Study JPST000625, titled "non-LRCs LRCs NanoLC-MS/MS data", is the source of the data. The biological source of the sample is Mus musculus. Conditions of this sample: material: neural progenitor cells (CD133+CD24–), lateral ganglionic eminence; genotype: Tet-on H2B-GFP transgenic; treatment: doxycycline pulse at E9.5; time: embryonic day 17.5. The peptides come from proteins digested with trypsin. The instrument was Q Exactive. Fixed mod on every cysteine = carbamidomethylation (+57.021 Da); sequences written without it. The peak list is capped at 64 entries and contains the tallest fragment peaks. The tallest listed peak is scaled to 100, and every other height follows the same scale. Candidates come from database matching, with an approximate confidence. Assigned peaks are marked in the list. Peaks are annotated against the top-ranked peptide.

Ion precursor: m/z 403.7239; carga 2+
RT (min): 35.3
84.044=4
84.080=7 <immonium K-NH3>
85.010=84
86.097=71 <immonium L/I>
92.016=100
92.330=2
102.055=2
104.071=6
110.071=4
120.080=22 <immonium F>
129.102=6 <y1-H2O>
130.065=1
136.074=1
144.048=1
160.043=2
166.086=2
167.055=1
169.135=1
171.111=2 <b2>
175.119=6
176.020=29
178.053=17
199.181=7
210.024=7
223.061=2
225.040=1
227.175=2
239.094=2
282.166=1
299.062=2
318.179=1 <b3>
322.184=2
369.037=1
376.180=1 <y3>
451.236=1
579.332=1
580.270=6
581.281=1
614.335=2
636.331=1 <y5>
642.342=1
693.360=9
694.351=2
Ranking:
* IGFLNDK - fairly high, 95%
Modifications: none
Share of listed intensity explained: 26%
Cleavages seen: 3 of 6
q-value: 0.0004
Source protein: 7-methylguanosine phosphate-specific 5'-nucleotidase (Nt5c3b, Q3UFY7)
Species: Mus musculus
Neutral mass: 805.433 Da
Residues the ladder does not order: I1-G2, N5-K7